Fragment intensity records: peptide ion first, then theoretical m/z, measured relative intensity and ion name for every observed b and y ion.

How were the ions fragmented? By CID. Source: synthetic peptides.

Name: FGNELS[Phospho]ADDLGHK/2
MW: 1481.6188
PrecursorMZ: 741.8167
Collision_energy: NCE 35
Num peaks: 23
284.172 5 y2
319.140 7 b3
341.193 9 y3
342.669 3 y6 2+
448.183 17 b4
454.277 33 y4
461.687 1 y8 2+
518.229 2 y9 2+
561.267 16 b5
569.304 21 y5
639.772 8 y11 2+
668.764 9 b12 2+
684.331 100 y6
728.265 2 b6
755.368 11 y7
799.302 6 b7
914.329 9 b8
922.367 23 y8
1029.356 8 b9
1035.451 13 y9
1142.440 2 b10
1164.493 2 y10
1336.521 4 b12

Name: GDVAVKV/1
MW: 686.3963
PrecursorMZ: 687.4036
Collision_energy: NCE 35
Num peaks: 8
246.181 24 y2
272.124 25 b3
343.161 51 b4
345.250 10 y3
416.287 6 y4
442.230 94 b5
515.355 57 y5
570.325 100 b6

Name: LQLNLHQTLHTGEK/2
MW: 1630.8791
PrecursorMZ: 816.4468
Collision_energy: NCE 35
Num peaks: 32
242.150 8 b2
276.155 1 y2
333.177 13 y3
355.234 7 b3
424.243 3 b7 2+
434.225 35 y4
469.277 11 b4
525.770 11 y9 2+
571.283 39 y5
582.361 19 b5
599.838 8 b10 2+
639.333 26 y11 2+
650.362 8 b11 2+
678.873 12 b12 2+
684.367 22 y6
695.875 97 y12 2+
719.420 39 b6
743.394 100 b13 2+
759.905 7 y13 2+
785.415 61 y7
847.478 28 b7
913.474 44 y8
948.526 14 b8
1050.533 93 y9
1061.610 30 b9
1163.617 26 y10
1198.669 33 b10
1277.660 25 y11
1299.717 12 b11
1356.738 4 b12
1390.744 18 y12
1485.781 3 b13

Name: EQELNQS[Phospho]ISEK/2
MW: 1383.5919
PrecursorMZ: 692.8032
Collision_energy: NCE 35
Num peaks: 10
258.108 2 b2
363.187 10 y3
476.271 1 y4
564.253 3 y9 2+
643.270 100 y5
771.328 1 y6
885.371 10 y7
998.455 3 y8
1109.451 4 b9
1127.498 1 y9

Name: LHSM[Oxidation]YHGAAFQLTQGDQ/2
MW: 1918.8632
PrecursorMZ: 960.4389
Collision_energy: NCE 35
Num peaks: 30
319.125 2 y3
447.183 8 y4
548.231 15 y5
630.285 6 b11 2+
648.281 3 b5
661.315 11 y6
686.827 8 b12 2+
737.351 8 b13 2+
785.340 11 b6
789.374 10 y7
801.380 35 b14 2+
829.891 16 b15 2+
835.367 6 y15 2+
842.361 3 b7
887.404 100 b16 2+
903.897 6 y16 2+
913.398 14 b8
936.442 10 y8
984.436 16 b9
1007.479 4 y9
1131.504 23 b10
1135.538 8 y11
1259.563 22 b11
1272.597 5 y12
1372.647 37 b12
1435.660 2 y13
1473.694 10 b13
1582.695 2 y14
1601.753 2 b14
1669.728 11 y15

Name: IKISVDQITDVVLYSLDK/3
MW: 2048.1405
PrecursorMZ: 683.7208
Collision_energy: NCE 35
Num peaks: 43
242.186 4 b2
262.140 10 y2
313.163 2 y5 2+
328.703 3 b6 2+
355.270 2 b3
369.705 3 y6 2+
375.224 10 y3
392.732 3 b7 2+
419.239 5 y7 2+
442.302 4 b4
449.274 3 b8 2+
462.256 42 y4
468.774 3 y8 2+
499.798 5 b9 2+
526.287 5 y9 2+
541.371 11 b5
557.311 16 b10 2+
576.811 10 y10 2+
606.845 30 b11 2+
625.319 100 y5
633.353 11 y11 2+
656.398 57 b6
697.382 5 y12 2+
712.922 30 b13 2+
738.403 75 y6
754.896 9 y13 2+
784.456 10 b7
794.453 28 b14 2+
804.430 6 y14 2+
837.472 57 y7
847.946 4 y15 2+
894.511 14 b16 2+
897.540 9 b8
904.488 15 y16 2+
936.540 6 y8
952.025 20 b17 2+
968.536 5 y17 2+
998.588 6 b9
1051.567 11 y9
1113.615 4 b10
1152.615 8 y10
1212.683 6 b11
1311.752 5 b12

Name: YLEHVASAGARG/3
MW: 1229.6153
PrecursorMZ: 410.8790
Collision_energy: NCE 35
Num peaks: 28
180.603 5 y4 2+
216.122 8 y5 2+
232.140 4 y2
259.638 13 y6 2+
272.132 6 b4 2+
277.155 25 b2
295.156 4 y7 2+
303.178 11 y3
321.666 12 b5 2+
344.690 8 y8 2+
357.184 34 b6 2+
360.199 100 y4
400.701 11 b7 2+
413.220 2 y9 2+
431.236 29 y5
436.219 24 b8 2+
464.730 7 b9 2+
477.741 98 y10 2+
500.248 6 b10 2+
518.268 58 y6
534.283 25 y11 2+
543.256 21 b4
578.299 9 b11 2+
589.305 17 y7
642.325 6 b5
688.374 4 y8
713.362 12 b6
800.394 5 b7

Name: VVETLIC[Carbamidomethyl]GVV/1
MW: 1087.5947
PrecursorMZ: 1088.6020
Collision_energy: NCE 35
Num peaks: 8
542.318 3 b5
547.291 1 y5
655.403 7 b6
761.423 1 y7
815.433 6 b7
872.455 16 b8
890.465 1 y8
971.523 100 b9